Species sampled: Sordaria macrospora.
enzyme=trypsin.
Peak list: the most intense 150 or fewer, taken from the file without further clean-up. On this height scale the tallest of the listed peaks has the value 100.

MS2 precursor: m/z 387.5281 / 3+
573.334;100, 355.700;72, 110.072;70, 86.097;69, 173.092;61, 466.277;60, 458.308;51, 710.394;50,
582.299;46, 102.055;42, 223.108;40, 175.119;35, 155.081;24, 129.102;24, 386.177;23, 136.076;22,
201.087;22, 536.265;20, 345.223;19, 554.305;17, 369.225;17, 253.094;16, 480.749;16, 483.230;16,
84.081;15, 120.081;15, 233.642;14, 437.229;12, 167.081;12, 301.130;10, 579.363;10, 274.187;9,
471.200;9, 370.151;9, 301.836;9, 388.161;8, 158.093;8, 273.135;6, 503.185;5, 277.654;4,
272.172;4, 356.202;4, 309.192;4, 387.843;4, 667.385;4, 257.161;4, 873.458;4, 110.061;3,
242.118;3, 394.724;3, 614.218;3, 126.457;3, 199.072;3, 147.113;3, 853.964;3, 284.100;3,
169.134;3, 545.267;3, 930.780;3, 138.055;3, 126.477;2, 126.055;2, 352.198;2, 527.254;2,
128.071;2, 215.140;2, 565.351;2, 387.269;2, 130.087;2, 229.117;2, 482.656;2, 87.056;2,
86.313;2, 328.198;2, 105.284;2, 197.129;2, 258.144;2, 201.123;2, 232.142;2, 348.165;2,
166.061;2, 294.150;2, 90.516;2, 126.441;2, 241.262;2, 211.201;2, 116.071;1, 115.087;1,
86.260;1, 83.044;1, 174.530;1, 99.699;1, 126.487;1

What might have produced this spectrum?
AESYHDLAVR
Posterior probability: 0.99

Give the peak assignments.
573.334 y5, 355.700 y6^2, 110.072 imm(H), 86.097 imm(L/I), 173.092 a2, 458.308 y4, 710.394 y6, 102.055 imm(E), 175.119 y1, 136.076 imm(Y), 201.087 b2, 536.265 y9-H2O^2, 345.223 y3, 253.094 internal HD, 480.749 y8^2, 437.229 y7^2, 301.130 internal YH, 274.187 y2, 370.151 internal SYH-H2O, 388.161 internal SYH, 158.093 y1-NH3, 273.135 internal YH-CO, 503.185 internal SYHD, 356.202 y6^2 13C, 257.161 y2-NH3, 873.458 y7, 545.267 y9^2, 229.117 internal DL, 328.198 y3-NH3, 201.123 internal DL-CO
Probable second peptide in the scan: GRGDPVLPPPR (3+, m/z 387.56): 272.172 y2, 369.225 y3, 386.177 b4, 466.277 y4, 483.230 b5, 579.363 y5, 582.299 b6